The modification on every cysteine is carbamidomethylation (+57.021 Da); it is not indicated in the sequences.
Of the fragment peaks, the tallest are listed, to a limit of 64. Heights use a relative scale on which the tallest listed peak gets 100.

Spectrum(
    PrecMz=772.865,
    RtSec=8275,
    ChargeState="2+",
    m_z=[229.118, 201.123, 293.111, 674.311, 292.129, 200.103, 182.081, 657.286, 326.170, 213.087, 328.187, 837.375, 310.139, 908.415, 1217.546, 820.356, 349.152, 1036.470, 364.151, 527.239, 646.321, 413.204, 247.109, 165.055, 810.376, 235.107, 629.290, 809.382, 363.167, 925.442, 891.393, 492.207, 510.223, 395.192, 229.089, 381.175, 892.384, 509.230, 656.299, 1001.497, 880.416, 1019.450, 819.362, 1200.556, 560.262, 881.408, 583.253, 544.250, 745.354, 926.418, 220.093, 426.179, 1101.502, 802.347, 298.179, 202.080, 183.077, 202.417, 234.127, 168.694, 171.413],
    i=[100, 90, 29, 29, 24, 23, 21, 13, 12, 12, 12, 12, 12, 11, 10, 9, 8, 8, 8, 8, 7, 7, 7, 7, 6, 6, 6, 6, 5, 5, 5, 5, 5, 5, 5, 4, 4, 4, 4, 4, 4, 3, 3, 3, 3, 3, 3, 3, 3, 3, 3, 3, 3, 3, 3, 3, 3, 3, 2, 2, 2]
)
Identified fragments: 182.081 = y1 | 200.103 = internal AQ | 201.123 = a2 | 202.080 = internal SN | 213.087 = internal PD | 229.118 = b2 | 235.107 = internal YA | 292.129 = y2-H2O | 293.111 = y2-NH3 | 310.139 = y2 | 326.170 = internal PDL | 328.187 = b3 | 349.152 = internal SNF | 363.167 = y3-H2O | 364.151 = y3-NH3 | 381.175 = y3 | 413.204 = internal PDLS | 674.311 = internal PDLSNF | 892.384 = y7 | 1001.497 = b9 | 1217.546 = y10
Sequence: DLVPDLSNFYAQY
Conf.: 0.99
Not ruled out: none in contention
Modifications: none
Molecular formula: C72H101N15O23
Monoisotopic mass: 1543.7195 Da
Share of listed intensity explained: 68%
Bond coverage: 7 of 12
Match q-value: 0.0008
Neutral mass: 1543.715 Da
Order not fixed by the main ion series: D1-L2, P4-L6, S7-F9

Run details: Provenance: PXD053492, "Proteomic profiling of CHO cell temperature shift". Organism(s): Cricetulus griseus. Conditions of this sample: strain: CHO-K1 (monoclonal antibody producing); material: cells; medium: SFM-II; treatment: temperature shift to 31 °C. The digesting enzyme was trypsin. Acquisition: HCD on Orbitrap Eclipse.